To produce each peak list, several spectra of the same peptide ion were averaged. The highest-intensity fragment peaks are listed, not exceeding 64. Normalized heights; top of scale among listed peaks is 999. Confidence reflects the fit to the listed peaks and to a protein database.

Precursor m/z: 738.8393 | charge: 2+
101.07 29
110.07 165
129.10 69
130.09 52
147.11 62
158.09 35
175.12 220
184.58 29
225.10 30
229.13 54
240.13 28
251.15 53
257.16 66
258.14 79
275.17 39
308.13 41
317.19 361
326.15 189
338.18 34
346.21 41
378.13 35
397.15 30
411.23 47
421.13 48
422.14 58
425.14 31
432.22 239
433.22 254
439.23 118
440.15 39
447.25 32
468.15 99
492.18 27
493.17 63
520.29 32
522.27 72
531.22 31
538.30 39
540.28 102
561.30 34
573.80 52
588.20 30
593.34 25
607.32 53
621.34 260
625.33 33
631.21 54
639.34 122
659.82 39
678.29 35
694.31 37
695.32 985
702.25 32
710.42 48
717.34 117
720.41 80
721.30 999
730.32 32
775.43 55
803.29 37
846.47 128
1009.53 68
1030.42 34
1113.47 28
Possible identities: {"(+43.01)-DGDHYATLNTAQK": "very high"}
Mods: carbamylation on the N-terminus
Molecular formula: C61H93N19O24
Matched intensity: 21%
Source protein: Oligopeptidase A (prlC, P27298)
Protein's organism: Escherichia coli
Marked peaks: {"147.11": "y1", "275.17": "y2", "346.21": "y3", "447.25": "y4", "561.30": "y5", "775.43": "y7", "846.47": "y8", "1009.53": "y9", "573.80": "y10 2+", "659.82": "y12 2+", "468.15": "b4", "631.21": "b5", "702.25": "b6", "803.29": "b7", "1030.42": "b9", "129.10": "y1-H2O", "130.09": "y1-NH3", "257.16": "y2-H2O", "258.14": "y2-NH3", "1113.47": "b10-H2O", "440.15": "a4", "730.32": "precursor-NH3 2+", "101.07": "imm. Q", "110.07": "imm. H"}

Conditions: Source species: Escherichia coli. MS/MS fragmentation: HCD.